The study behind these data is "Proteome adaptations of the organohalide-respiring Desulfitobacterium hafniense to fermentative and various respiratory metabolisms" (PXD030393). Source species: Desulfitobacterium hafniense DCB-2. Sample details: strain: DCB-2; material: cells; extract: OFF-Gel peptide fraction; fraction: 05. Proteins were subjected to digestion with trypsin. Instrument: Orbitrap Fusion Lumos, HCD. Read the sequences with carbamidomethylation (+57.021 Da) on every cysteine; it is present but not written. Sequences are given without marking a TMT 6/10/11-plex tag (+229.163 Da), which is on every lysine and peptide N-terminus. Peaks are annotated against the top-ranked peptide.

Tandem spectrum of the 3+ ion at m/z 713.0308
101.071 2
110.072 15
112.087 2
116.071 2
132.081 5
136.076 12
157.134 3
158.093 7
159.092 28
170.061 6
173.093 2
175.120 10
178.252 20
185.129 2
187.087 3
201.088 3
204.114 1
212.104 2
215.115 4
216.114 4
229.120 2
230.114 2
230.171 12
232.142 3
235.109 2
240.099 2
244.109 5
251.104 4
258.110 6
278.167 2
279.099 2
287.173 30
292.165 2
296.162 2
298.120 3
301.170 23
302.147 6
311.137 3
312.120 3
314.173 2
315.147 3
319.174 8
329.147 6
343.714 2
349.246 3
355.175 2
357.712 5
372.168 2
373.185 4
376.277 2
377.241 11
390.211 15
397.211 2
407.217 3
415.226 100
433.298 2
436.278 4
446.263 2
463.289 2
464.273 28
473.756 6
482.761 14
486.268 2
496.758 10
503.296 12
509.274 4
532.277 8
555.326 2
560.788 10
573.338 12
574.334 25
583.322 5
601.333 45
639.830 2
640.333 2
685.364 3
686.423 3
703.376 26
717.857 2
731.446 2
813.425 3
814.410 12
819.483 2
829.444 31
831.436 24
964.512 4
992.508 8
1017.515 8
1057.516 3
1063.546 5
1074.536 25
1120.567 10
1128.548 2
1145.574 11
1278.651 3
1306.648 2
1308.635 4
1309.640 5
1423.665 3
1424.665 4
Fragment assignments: 101.071 (Q immonium) | 110.072 (H immonium) | 112.087 (R-NH3 immonium) | 136.076 (Y immonium) | 157.134 (int AL-CO) | 158.093 (y1-NH3) | 159.092 (W immonium) | 173.093 (int EA-CO) | 175.120 (y1) | 185.129 (int AL) | 201.088 (int EA) | 215.115 (y2-NH3) | 216.114 (int GW-CO) | 229.120 (int LD) | 230.114 (int QE-CO) | 230.171 (cleaved tag) | 232.142 (y2) | 235.109 (int YA) | 240.099 (int QE-H2O) | 244.109 (int GW) | 251.104 (int DY-CO) | 258.110 (int QE) | 279.099 (int DY) | 292.165 (b3-H2O++) | 296.162 (int EAL-H2O) | 301.170 (b3++) | 302.147 (y3-NH3) | 311.137 (int QEA-H2O) | 314.173 (int EAL) | 315.147 (int WQ) | 319.174 (y3) | 329.147 (int QEA) | 349.246 (a1) | 357.712 (b4++) | 372.168 (int GWQ) | 373.185 (y4-NH3) | 377.241 (b1) | 390.211 (y4) | 407.217 (y8-H2O++) | 415.226 (b5++) | 436.278 (a2) | 446.263 (b2-H2O) | 464.273 (b2) | 486.268 (y5-NH3) | 496.758 (b6++) | 503.296 (y5) | 532.277 (b7++) | 560.788 (b8++) | 573.338 (a3) | 574.334 (y6) | 583.322 (b3-H2O) | 601.333 (b3) | 685.364 (y7-H2O) | 703.376 (y7) | 717.857 (b10++) | 813.425 (y8-H2O) | 814.410 (y8-NH3) | 829.444 (b5) | 831.436 (y8) | 964.512 (a6) | 992.508 (b6) | 1017.515 (y9) | 1057.516 (y10-NH3) | 1063.546 (b7) | 1074.536 (y10) | 1120.567 (b8) | 1128.548 (y11-NH3) | 1145.574 (y11) | 1278.651 (a9) | 1306.648 (b9) | 1308.635 (y12) | 1309.640 (y12 iso1) | 1423.665 (y13) | 1424.665 (y13 iso1)
Candidate: FSHLDYAGWQEALASGR (prob. 99%)
Formula: C94[13C]4H142N25[15N]O28
Theoretical neutral mass: 2136.0591 Da
Error: +5.3 ppm
Intensity explained: 85%
Cleavages seen: 16 of 16
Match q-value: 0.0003
Protein match: 4-diphosphocytidyl-2-C-methyl-D-erythritol kinase (ispE, B8FY51)
Residues: 189-205
Protein's organism: Desulfitobacterium hafniense
Observed mass: 2136.071 Da
Order taken from the database: none